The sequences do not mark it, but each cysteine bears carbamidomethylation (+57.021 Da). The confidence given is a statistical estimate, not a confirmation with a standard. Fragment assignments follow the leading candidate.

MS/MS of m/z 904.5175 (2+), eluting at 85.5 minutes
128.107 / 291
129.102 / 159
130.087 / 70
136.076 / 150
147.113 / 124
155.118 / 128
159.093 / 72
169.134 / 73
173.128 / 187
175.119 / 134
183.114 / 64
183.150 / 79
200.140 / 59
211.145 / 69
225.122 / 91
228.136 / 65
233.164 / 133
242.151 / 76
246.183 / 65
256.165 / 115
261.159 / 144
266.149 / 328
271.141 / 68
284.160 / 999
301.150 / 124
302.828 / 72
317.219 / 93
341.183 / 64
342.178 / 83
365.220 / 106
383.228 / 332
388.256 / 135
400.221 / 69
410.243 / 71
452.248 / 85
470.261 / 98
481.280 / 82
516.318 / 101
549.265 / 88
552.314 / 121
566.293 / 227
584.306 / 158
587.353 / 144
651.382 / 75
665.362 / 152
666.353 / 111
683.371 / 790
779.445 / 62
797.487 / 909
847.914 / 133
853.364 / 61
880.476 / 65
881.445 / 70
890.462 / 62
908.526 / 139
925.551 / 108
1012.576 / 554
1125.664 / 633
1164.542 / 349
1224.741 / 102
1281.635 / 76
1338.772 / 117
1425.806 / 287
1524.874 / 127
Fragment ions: 128.107 -> a1 | 129.102 -> y1-H2O | 130.087 -> y1-NH3 | 147.113 -> y1 | 183.150 -> PL-CO internal | 200.140 -> QV-CO internal | 211.145 -> PL internal | 228.136 -> QV internal | 242.151 -> AAV internal | 246.183 -> y2 | 256.165 -> a2 | 266.149 -> b2-H2O | 271.141 -> AQA internal | 284.160 -> b2 | 301.150 -> VSN internal | 317.219 -> y3 | 342.178 -> AQAA internal | 365.220 -> b3-H2O | 383.228 -> b3 | 388.256 -> y4 | 400.221 -> VSNV internal | 410.243 -> QPLA internal | 452.248 -> b4-H2O | 470.261 -> b4 | 481.280 -> PLAQA internal | 516.318 -> y5 | 552.314 -> PLAQAA internal | 566.293 -> b5-H2O | 584.306 -> b5 | 587.353 -> y6 | 665.362 -> b6-H2O | 666.353 -> b6-NH3 | 683.371 -> b6 | 797.487 -> y8 | 908.526 -> y9-NH3 | 925.551 -> y9 | 1012.576 -> y10 | 1125.664 -> y11 | 1224.741 -> y12 | 1338.772 -> y13 | 1425.806 -> y14 | 1524.874 -> y15
Match: [Acetyl]-LQVSNVLSQPLAQAAVK
Posterior probability: 0.55
Neutral mass: 1807.020 Da

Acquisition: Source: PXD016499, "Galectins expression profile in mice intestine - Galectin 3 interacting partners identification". Organism(s): Mus musculus. The sample: strain: C57BL/6; material: jejunum enterocytes. Peptides were produced with trypsin as the protease. Fragmentation by HCD.